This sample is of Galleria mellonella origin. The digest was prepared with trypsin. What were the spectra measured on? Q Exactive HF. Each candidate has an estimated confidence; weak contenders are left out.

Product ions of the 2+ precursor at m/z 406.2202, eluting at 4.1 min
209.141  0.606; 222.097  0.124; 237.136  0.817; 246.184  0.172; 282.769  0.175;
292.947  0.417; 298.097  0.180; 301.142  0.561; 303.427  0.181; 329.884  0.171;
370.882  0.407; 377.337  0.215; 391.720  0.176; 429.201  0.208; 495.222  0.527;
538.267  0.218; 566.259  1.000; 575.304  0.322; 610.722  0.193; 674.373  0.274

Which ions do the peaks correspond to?
y2 at 246.184; y5 at 575.304; y6 at 674.373; b2 at 237.136; b4 at 495.222; b5 at 566.259; a2 at 209.141; a5 at 538.267; internal VEEA at 429.201

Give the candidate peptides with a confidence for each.
- HVEEAVK | almost certain, 98%

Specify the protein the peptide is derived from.
Basic juvenile hormone-suppressible protein 1 (LOC113509921, A0A6J1WF64), residues 111 to 117; the same sequence is also encoded elsewhere (other genes: 1).

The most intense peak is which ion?
m/z 566.259: b5, the first 5 residues (HVEEA), charge 1+.

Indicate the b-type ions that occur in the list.
b2, b4 and b5.

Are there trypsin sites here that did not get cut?
Zero missed sites.